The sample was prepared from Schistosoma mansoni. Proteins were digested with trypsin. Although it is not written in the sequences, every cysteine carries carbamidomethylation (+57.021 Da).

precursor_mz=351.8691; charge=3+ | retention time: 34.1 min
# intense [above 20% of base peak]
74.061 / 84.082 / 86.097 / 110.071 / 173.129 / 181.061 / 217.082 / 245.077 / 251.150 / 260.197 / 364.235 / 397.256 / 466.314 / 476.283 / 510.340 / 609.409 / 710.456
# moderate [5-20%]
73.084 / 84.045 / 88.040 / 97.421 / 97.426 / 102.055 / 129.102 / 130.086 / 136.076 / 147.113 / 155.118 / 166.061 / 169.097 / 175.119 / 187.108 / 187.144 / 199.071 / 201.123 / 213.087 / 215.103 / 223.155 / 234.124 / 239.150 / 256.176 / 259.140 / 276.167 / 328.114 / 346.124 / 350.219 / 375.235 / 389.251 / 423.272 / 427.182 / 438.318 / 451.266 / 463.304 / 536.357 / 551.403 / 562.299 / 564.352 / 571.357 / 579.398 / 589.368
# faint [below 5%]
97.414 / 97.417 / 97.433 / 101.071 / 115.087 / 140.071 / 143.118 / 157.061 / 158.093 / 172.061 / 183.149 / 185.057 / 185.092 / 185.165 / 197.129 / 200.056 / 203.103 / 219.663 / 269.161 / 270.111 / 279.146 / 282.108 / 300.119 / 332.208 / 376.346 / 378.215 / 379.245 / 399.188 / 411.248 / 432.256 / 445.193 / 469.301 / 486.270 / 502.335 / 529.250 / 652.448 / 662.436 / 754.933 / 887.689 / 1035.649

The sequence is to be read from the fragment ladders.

The precursor ion (m/z 351.8691, charge 3+) has a neutral mass of 1052.585 Da.

Take water plus a proton (19.018) as the start and read the y series from the C-terminus:
y1 147.113: +128.095 = K
y2 260.197: +113.084 = L/I
y3 397.256: +137.059 = H
y4 510.340: +113.084 = L/I
y5 609.409: +99.069 = V
y6 710.456: +101.047 = T
Between the last y ion and the whole peptide (MH+): 343.14 = a gap, not read here

b series, read from the N-terminus, beginning at a proton (1.007):
b2 215.103: +214.096 = a gap consistent with D + V
b4 445.193: +230.090 = a gap consistent with E + T, or M + V

b 215.103 plus y 710.456 differs from the neutral mass plus two protons by 129.04 = E

The steps fix [gap 214.096]ETVLHLK, where a mass stands for residues that they leave open. L stands for leucine or isoleucine, which have the same mass.

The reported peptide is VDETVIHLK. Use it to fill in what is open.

Gap 214.096 -> VD (214.095)
Its calculated mass is 1052.587 Da, and the precursor gives 1052.585.

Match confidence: near certain, 99%
Peaks accounted for: 74.061: y1^2 | 84.045: imm. E-H2O | 84.082: imm. K-NH3 | 86.097: imm. L/I | 88.040: imm. D | 102.055: imm. E | 110.071: imm. H | 129.102: y1-H2O | 130.086: y1-NH3 | 147.113: y1 | 187.108: a2 | 215.103: b2 | 260.197: y2 | 328.114: int DET-H2O | 346.124: int DET | 350.219: int VIH | 364.235: int IHL | 379.245: y3-H2O | 397.256: y3 | 411.248: y7-H2O^2 | 427.182: b4-H2O | 445.193: b4 | 451.266: int TVIH | 463.304: int VIHL | 510.340: y4 | 609.409: y5 | 710.456: y6
Likely interfering peptide: VRPLLTVTR (3+), giving 175.119: y1 | 256.176: b2 | 276.167: y2 | 375.235: y3 | 466.314: b4 | 476.283: y4 | 579.398: b5 | 589.368: y5